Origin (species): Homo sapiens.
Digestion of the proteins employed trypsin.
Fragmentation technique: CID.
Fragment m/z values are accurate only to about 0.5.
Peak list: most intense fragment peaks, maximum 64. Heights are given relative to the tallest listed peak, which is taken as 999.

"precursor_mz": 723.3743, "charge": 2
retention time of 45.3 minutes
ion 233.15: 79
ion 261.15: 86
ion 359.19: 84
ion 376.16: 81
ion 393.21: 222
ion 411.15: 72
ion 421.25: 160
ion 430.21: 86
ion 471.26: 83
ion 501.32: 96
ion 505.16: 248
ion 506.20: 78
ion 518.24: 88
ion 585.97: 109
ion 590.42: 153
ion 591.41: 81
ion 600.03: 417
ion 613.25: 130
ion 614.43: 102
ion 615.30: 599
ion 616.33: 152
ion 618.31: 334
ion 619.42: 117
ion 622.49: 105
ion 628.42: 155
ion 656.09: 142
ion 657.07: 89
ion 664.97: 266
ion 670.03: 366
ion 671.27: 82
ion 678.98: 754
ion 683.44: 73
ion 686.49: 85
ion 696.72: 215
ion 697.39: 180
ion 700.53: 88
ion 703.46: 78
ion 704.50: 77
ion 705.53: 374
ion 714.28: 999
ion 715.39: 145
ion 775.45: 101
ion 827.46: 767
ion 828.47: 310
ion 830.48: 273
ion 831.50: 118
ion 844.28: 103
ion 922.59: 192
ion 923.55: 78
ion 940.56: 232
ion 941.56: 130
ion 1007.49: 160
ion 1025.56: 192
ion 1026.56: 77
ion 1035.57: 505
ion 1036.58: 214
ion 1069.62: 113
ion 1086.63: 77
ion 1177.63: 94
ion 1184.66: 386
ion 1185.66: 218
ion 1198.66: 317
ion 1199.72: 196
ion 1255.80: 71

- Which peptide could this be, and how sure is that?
  LHGLPEQFLYGTA
Assignment confidence: high

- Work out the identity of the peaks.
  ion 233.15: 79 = b2-H2O+
ion 261.15: 86 = ?
ion 359.19: 84 = ?
ion 376.16: 81 = ?
ion 393.21: 222 = a4+ or y4-H2O+
ion 411.15: 72 = y4+
ion 421.25: 160 = b4+
ion 430.21: 86 = ?
ion 471.26: 83 = ?
ion 501.32: 96 = ?
ion 505.16: 248 = ?
ion 506.20: 78 = ?
ion 518.24: 88 = b5+
ion 585.97: 109 = ?
ion 590.42: 153 = ?
ion 591.41: 81 = ?
ion 600.03: 417 = b10++
ion 613.25: 130 = ?
ion 614.43: 102 = ?
ion 615.30: 599 = ?
ion 616.33: 152 = ?
ion 618.31: 334 = ?
ion 619.42: 117 = ?
ion 622.49: 105 = ?
ion 628.42: 155 = ?
ion 656.09: 142 = ?
ion 657.07: 89 = ?
ion 664.97: 266 = ?
ion 670.03: 366 = ?
ion 671.27: 82 = ?
ion 678.98: 754 = b12++
ion 683.44: 73 = ?
ion 686.49: 85 = ?
ion 696.72: 215 = ?
ion 697.39: 180 = ?
ion 700.53: 88 = ?
ion 703.46: 78 = ?
ion 704.50: 77 = ?
ion 705.53: 374 = ?
ion 714.28: 999 = precursor-H2O++
ion 715.39: 145 = ?
ion 775.45: 101 = b7+
ion 827.46: 767 = ?
ion 828.47: 310 = ?
ion 830.48: 273 = ?
ion 831.50: 118 = ?
ion 844.28: 103 = ?
ion 922.59: 192 = b8+
ion 923.55: 78 = b8+ isotope
ion 940.56: 232 = ?
ion 941.56: 130 = ?
ion 1007.49: 160 = ?
ion 1025.56: 192 = y9+
ion 1026.56: 77 = y9+ isotope
ion 1035.57: 505 = b9+
ion 1036.58: 214 = b9+ isotope
ion 1069.62: 113 = ?
ion 1086.63: 77 = ?
ion 1177.63: 94 = y11-H2O+
ion 1184.66: 386 = ?
ion 1185.66: 218 = ?
ion 1198.66: 317 = b10+
ion 1199.72: 196 = b10+ isotope
ion 1255.80: 71 = b11+

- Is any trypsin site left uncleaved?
  There are none.

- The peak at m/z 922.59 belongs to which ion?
  The ion at m/z 922.59 is b8+, corresponding to the first 8 residues (LHGLPEQF), charge 1+.

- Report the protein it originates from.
  DNA topoisomerase 2-beta (TOP2B, Q02880), residues 698 to 710.